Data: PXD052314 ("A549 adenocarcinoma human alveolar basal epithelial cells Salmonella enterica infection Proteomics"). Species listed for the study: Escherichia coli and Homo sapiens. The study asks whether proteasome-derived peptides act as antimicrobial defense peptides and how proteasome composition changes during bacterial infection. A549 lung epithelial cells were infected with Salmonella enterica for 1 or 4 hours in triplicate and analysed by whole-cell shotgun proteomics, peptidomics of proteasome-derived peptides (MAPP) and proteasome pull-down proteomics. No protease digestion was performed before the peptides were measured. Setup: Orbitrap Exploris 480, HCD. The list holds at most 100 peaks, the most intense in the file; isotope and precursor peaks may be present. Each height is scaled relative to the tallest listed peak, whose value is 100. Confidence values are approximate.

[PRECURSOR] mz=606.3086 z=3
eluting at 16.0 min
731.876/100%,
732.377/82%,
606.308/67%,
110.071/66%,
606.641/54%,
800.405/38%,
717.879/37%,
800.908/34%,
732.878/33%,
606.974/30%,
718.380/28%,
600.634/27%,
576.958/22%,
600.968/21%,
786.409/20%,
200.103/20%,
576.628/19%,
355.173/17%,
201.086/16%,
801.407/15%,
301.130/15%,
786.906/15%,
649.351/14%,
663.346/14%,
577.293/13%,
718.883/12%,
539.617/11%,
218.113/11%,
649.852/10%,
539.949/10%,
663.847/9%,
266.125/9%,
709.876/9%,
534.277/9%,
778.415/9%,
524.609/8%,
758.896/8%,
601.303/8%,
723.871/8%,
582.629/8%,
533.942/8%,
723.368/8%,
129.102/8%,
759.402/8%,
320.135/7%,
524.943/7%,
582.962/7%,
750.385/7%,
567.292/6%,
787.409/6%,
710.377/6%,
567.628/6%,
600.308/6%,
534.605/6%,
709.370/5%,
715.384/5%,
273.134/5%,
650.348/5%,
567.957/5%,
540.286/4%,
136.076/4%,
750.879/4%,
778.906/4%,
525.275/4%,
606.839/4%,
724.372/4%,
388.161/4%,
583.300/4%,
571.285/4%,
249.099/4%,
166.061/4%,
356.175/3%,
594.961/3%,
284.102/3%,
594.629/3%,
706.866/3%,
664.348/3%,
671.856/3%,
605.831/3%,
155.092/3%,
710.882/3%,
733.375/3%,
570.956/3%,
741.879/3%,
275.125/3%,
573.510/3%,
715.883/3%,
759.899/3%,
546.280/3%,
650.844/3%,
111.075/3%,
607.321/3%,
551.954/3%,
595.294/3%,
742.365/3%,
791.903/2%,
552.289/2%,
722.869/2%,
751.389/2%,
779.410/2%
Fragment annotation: 218.113 = y2 +QA | 355.173 = y3 +H | 715.384 = y13++ | 758.896 = y14++ +S | 551.954 = y15+++ +H | 301.130 = b2 +YH | 388.161 = b3 +S | 663.346 = b12++ | 731.876 = b13++ +H | 800.405 = b14++ +H | 200.103 = y2-H2O | 201.086 = y2-NH3 | 706.866 = y13-NH3++ | 750.385 = y14-NH3++ | 722.869 = b13-H2O++ | 723.368 = b13-NH3++ | 273.134 = a2 | 600.308 = p-H2O+++ | 600.634 = p-NH3+++ | 606.308 = p+++ | 266.125 = internal HQ | 275.125 = internal HH | 110.071 = immonium H | 136.076 = immonium Y | 111.075 = immonium H 13C | 356.175 = y3 13C | 552.289 = y15+++ 13C | 600.968 = p-NH3+++ 13C | 601.303 = p-NH3+++ 13C2 | 606.641 = p+++ 13C | 606.974 = p+++ 13C2 | 663.847 = b12++ 13C | 664.348 = b12++ 13C2 | 715.883 = y13++ 13C | 723.871 = b13-NH3++ 13C | 724.372 = b13-NH3++ 13C2 | 732.377 = b13++ 13C | 732.878 = b13++ 13C2 | 733.375 = b13++ 13C3 | 759.402 = y14++ 13C | 759.899 = y14++ 13C2 | 800.908 = b14++ 13C | 801.407 = b14++ 13C2
Sequence: YHSPARRFGGPVHHQA (confidence 0.90)
Molecular formula: C81H117N29O20 | Theoretical neutral mass: 1815.9030 Da | Precursor error: +0.6 ppm | Share of listed intensity explained: 65% | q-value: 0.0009 | Protein match: ELAV-like protein 1 (ELAVL1, Q15717) | Protein positions: 200-215 | Measured neutral mass: 1815.904 Da